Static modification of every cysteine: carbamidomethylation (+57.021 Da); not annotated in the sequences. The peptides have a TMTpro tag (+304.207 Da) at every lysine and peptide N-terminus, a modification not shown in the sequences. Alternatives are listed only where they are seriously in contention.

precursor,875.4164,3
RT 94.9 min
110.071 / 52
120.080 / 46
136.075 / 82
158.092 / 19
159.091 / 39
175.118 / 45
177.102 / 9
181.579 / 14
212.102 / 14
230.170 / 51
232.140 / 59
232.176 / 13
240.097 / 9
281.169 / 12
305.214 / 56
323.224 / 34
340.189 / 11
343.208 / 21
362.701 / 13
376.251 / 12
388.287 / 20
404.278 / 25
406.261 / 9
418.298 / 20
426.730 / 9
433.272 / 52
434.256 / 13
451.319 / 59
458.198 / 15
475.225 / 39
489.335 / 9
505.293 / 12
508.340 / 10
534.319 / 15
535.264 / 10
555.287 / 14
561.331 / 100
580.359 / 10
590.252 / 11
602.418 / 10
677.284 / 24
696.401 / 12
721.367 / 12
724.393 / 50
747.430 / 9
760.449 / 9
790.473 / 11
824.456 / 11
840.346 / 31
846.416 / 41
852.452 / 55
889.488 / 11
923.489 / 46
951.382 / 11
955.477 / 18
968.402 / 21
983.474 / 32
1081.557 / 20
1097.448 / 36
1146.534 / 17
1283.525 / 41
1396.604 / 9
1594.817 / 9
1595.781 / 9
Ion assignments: 175.118 is y1 +R, 232.140 is y2 +G, 475.225 is y4 +QD, 590.252 is y5 +D, 677.284 is y6 +S, 840.346 is y7 +Y, 968.402 is y8 +Q, 1097.448 is y9 +E, 1283.525 is y10 +W, 1396.604 is y11 +L, 433.272 is b1 +Q, 561.331 is b2 +Q, 724.393 is b3 +Y, 852.452 is b4 +Q, 923.489 is b5 +A, 1081.557 is b7 +TG, 158.092 is y1-NH3, 458.198 is y4-NH3, 951.382 is y8-NH3, 696.401 is a3, 824.456 is a4, 120.080 is imm(F), 136.075 is imm(Y), 159.091 is imm(W), 305.214 is tag ion
Best candidate: QQYQATGFLWEQYSDQDGR (secure)
Elemental formula: C110[13C]7H167N29[15N]2O38; Intensity explained: 58%; Cleavages seen: 16 of 18; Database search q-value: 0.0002; Protein: Mannosyl-oligosaccharide glucosidase (Mogs, Q80UM7); Residues: 794-812; Taxon: Mus musculus

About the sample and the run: Sample from Mus musculus. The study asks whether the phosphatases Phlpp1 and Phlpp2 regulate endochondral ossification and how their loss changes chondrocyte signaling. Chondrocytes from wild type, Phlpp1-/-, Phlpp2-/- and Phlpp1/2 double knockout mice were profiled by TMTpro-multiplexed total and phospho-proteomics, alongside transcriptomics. Recorded for this sample: material: chondrocytes; extract: total protein (unenriched); fraction: 01. The proteins were cleaved with trypsin. Instrument | Orbitrap Fusion Lumos.